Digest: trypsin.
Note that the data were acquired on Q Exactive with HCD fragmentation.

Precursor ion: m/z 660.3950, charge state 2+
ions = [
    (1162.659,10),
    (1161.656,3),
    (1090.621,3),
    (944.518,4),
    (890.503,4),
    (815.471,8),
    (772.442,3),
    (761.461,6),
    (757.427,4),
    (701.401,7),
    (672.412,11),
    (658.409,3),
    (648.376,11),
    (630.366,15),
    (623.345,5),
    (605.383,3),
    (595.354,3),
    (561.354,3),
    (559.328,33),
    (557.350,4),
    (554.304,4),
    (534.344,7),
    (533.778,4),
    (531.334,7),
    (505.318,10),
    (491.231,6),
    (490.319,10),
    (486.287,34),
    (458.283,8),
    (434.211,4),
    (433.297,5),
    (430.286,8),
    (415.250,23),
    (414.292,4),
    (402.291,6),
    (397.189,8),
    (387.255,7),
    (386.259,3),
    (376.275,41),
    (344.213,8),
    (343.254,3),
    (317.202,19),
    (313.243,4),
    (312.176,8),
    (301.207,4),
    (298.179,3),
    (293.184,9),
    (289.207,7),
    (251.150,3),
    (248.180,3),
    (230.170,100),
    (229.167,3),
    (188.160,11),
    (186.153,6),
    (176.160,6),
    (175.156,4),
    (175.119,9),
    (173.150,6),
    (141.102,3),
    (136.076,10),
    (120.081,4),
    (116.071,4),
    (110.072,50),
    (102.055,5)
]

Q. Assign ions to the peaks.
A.
- 376.28: y1
- 505.32: y2
- 648.38: y3
- 761.46: y4
- 890.50: y5
- 317.20: b1
- 430.29: b2
- 559.33: b3
- 672.41: b4
- 815.47: b5
- 944.52: b6
- 630.37: y3-H2O
- 289.21: a1
- 402.29: a2
- 531.33: a3
- 102.06: imm. E
- 230.17: whole tag

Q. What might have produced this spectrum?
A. (tmt)-SLEIE(me)EK(tmt) (confidence 90%)

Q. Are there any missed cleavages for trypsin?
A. There are none.

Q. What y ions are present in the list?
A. y1, y2, y3, y4 and y5.

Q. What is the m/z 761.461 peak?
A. Peak m/z 761.461 -> y4: the last 4 residues (IEEK), charge 1+.

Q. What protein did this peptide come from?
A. Serine/threonine-protein phosphatase 2A 55 kDa regulatory subunit B gamma isoform (Ppp2r2c, Q8BG02), residues 85 to 91 (not unique: other genes encoding it, 3).